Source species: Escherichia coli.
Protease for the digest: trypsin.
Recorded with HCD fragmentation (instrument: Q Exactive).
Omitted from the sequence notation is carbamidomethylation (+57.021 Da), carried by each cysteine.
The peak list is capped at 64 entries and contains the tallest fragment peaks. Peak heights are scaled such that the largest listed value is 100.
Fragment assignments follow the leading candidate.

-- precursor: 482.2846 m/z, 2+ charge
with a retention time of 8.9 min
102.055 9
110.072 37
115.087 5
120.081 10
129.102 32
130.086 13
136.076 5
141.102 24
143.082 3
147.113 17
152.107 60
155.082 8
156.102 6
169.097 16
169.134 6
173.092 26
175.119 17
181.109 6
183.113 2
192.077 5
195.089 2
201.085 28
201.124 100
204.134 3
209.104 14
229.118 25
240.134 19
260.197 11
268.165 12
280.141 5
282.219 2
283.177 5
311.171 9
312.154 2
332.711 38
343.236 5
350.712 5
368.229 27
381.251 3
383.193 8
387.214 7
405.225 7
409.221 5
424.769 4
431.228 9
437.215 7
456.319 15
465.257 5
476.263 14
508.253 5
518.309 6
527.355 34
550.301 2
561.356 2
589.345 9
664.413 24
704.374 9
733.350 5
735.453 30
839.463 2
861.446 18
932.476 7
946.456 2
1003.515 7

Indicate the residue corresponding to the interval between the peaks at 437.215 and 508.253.
The gap amounts to 71.038; the matching residue is alanine (A) at residue mass 71.037.

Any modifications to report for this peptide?
Yes, as follows: crotonylation on K6.

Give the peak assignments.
[(147.113, "y1+ +K"), (260.197, "y2+ +L"), (456.319, "y3+ +K(+68.03)"), (527.355, "y4+ +A"), (664.413, "y5+ +H"), (332.711, "y5++"), (735.453, "y6+ +A"), (368.229, "y6++"), (424.769, "y7++ +I"), (229.118, "b2+ +DI"), (437.215, "b4+ +AH"), (508.253, "b5+ +A"), (704.374, "b6+ +K(+68.03)"), (129.102, "y1-H2O+"), (130.086, "y1-NH3+"), (201.124, "a2+"), (409.221, "a4+"), (181.109, "AH-CO internal"), (209.104, "AH internal"), (268.165, "AK(+68.03) internal"), (280.141, "AHA internal"), (381.251, "AK(+68.03)L internal"), (405.225, "HAK(+68.03) internal"), (476.263, "AHAK(+68.03) internal"), (518.309, "HAK(+68.03)L internal"), (110.072, "immonium H")]

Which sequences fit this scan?
1. DIAHAK(+68.03)LK | 98%

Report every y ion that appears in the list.
y1, y2, y3, y4, y5, y6 and y7.

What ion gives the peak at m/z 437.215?
m/z 437.215 = b4+; the first 4 residues (DIAH), charge 1+.

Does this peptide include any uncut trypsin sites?
No site was missed.